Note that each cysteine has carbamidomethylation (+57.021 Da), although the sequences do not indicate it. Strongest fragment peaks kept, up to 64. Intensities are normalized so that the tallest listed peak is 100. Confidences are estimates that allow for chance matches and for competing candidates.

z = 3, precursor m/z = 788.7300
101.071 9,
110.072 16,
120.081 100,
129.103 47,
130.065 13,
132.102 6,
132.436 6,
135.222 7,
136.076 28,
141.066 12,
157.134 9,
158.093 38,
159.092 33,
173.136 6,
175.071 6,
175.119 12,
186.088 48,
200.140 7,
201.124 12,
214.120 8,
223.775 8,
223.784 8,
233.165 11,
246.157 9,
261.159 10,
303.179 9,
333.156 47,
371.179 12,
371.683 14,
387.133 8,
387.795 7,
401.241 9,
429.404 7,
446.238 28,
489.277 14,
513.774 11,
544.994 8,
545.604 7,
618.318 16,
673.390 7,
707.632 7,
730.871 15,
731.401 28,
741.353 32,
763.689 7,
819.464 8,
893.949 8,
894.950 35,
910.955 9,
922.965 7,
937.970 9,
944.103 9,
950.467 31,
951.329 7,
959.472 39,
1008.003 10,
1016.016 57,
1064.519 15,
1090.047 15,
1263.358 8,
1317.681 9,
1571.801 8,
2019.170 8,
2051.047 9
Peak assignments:
* 120.081 = immonium F
* 1016.016 = y17 2+
* 186.088 = b2
* 333.156 = b3
* 959.472 = y16 2+
* 158.093 = a2
* 894.950 = y15 2+
* 950.467 = y16-H2O 2+
* 731.401 = y6
* 446.238 = b4
* 618.318 = y5
* 489.277 = y4
* 175.119 = y1
* 233.165 = internal-FL-CO
* 261.159 = internal-FL
* 101.071 = immonium Q
* 303.179 = y2
First choice: NAFLESELDEKENLLESVQR via the M+1 peak
Confidence: 0.90
Modifications: none
Matched intensity: 50%
Bond coverage: 9 of 19
Source protein: Nuclear distribution protein nudE homolog 1 (NDE1, Q9NXR1)
Protein's organism: Homo sapiens
Residues whose order the peaks leave open: N1-A2, S6-L14, S17-V18

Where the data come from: Sample species: Homo sapiens. Sample conditions: strain: K562; material: cytoplasmic fraction; extract: total protein; method: nanoLC-MS/MS Q Exactive Plus, data-dependent; fraction: unfractionated. Proteins were digested with trypsin. Fragmentation type: HCD.